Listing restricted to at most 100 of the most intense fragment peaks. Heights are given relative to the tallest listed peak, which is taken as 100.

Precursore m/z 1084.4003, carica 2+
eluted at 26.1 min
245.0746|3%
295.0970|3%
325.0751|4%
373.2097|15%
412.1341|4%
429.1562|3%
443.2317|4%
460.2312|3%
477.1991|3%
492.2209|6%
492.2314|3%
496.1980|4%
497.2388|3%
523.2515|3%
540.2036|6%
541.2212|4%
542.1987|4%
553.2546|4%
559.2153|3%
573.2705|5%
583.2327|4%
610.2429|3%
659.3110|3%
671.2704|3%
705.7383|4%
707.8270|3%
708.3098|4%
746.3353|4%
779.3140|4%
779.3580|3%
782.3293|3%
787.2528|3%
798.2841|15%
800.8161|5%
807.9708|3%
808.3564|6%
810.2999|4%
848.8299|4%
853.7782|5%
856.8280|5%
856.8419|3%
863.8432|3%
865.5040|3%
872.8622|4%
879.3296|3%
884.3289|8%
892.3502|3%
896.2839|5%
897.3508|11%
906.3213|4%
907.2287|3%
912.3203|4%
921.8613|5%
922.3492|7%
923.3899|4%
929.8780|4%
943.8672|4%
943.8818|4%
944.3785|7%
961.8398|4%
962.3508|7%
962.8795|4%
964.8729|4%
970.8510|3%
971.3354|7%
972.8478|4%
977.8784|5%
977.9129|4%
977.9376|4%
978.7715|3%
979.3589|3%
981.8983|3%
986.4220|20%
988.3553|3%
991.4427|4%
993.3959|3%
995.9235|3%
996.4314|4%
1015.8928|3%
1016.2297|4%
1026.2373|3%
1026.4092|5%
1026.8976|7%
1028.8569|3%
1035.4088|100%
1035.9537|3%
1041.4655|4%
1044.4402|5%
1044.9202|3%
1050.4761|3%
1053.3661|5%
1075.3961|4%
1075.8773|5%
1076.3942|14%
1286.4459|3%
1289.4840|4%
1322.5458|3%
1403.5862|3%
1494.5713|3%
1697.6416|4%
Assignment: IDENS(+79.97)DKEMEVEES(+79.97)PEK - very strong
PTMs: phosphorylation on S5 and phosphorylation on S14
Precursor error: -4.3 ppm
Explained intensity: 35%
Backbone bonds with an ion: 5 of 16
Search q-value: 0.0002
Organism: Homo sapiens
Measured neutral mass: 2166.786 Da
Residues whose order the peaks leave open: I1-M9, P15-K17
Fragment assignments: 373.2097 y3, 540.2036 y4, 798.2841 y6, 897.3508 y7, 1026.4092 y8, 879.3296 y7-H2O, 856.8419 y14-H3PO4²⁺, 961.8398 y15-NH3²⁺, 541.2212 b5-H3PO4, 1044.4402 b9-H3PO4, 1697.6416 b14-H3PO4, 962.3508 b16-H3PO4²⁺, 1035.4088 parent-H3PO4²⁺, 1075.3961 parent-H2O²⁺, 1075.8773 parent-NH3²⁺

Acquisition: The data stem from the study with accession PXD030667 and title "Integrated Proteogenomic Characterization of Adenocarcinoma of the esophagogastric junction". Origin (species): Homo sapiens. Cleaved with trypsin. The spectra were recorded on autoflex.